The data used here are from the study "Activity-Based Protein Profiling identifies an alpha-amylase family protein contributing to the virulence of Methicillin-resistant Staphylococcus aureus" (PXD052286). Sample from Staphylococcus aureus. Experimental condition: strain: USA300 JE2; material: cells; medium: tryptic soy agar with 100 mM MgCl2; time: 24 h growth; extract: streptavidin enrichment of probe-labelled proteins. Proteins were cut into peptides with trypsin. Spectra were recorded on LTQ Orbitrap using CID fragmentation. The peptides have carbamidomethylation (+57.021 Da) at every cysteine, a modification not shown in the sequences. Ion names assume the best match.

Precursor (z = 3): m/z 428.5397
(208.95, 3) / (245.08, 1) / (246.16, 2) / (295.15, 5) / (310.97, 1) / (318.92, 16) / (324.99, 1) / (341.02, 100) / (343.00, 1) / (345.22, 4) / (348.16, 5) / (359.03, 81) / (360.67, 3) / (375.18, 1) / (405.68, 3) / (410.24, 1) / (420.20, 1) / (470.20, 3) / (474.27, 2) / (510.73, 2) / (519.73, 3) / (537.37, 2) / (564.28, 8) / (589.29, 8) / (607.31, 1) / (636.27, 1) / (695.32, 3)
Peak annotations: 246.16 -> y2, 295.15 -> y5^2+, 345.22 -> y3, 348.16 -> b6^2+, 360.67 -> y6^2+, 405.68 -> b7^2+, 470.20 -> b8^2+, 474.27 -> y4, 510.73 -> b9-18^2+, 519.73 -> b9^2+, 564.28 -> b5, 589.29 -> y5, 695.32 -> b6
Candidate peptides:
1. HPSEIMDEVAR (secure)
Modifications: none; Formula: C53H86N16O19S; Precursor mass error: -0.2 ppm; Bonds covered: 5 of 10; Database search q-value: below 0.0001; Species: Staphylococcus aureus; Order taken from the database: H1-I5, A10-R11